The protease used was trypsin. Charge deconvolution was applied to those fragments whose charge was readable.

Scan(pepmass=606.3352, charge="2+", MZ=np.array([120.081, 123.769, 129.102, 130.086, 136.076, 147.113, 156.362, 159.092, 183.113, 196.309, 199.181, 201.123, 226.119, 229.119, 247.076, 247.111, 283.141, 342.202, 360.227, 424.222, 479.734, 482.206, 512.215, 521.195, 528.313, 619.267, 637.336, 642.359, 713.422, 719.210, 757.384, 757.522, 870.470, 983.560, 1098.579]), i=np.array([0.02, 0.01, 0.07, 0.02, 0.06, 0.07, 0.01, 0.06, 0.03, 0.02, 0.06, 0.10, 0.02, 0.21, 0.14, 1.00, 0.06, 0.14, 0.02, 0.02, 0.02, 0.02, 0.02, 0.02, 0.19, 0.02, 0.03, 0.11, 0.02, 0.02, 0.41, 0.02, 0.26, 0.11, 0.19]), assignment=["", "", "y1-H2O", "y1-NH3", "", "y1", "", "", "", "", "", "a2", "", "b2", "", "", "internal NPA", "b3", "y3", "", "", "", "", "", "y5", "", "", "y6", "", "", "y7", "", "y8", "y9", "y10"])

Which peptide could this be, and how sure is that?
* IDLLDNPANVK: 0.99

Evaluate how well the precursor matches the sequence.
Computed m/z 606.3352, giving +0.1 ppm error.

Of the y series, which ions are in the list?
y1, y3, y5, y6, y7, y8, y9 and y10.

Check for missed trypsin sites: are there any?
None were missed.